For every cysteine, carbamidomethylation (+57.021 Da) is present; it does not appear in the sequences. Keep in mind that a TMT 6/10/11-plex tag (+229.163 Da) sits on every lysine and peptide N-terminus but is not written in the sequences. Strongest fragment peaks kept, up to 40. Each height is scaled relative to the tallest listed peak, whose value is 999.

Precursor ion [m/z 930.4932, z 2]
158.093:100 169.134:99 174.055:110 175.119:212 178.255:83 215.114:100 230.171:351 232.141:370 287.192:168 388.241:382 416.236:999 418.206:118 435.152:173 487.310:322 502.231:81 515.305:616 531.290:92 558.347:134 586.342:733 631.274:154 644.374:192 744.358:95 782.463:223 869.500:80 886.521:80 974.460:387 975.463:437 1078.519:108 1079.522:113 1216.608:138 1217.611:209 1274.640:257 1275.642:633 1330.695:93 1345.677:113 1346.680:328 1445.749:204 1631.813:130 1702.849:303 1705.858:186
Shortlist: {"GEVAPVSW[+31.9898]ELLGEGR": "fairly confident, 90%"}
Mods: dioxidation on W8
Chemical formula: C79[13C]4H131N20[15N]O27
Monoisotopic mass: 1858.9628 Da
Protein: Electron transfer flavoprotein alpha/beta-subunit (Dhaf_2775, B8FX80)
Protein positions: 107-121
Species: Desulfitobacterium hafniense
Labelled peaks: 175.119 is y1; 232.141 is y2; 418.206 is y4; 531.290 is y5; 644.374 is y6; 1078.519 is y9; 1274.640 is y11; 1345.677 is y12; 287.192 is b1; 416.236 is b2; 515.305 is b3; 586.342 is b4; 782.463 is b6; 869.500 is b7; 1216.608 is b9; 158.093 is y1-17; 215.114 is y2-17; 974.460 is y8-17; 388.241 is a2; 487.310 is a3; 558.347 is a4; 435.152 is internal SW[+31.9898]E; 502.231 is internal PVSW[+31.9898]; 631.274 is internal PVSW[+31.9898]E; 744.358 is internal PVSW[+31.9898]EL; 230.171 is cleaved tag; 975.463 is y8-17 isotope; 1079.522 is y9 isotope

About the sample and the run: The sample was obtained from Desulfitobacterium hafniense DCB-2. Sample conditions: strain: DCB-2; material: cells; extract: OFF-Gel peptide fraction; fraction: 01. For digestion, trypsin was used. Acquisition details: instrument Orbitrap Fusion Lumos, fragmentation HCD.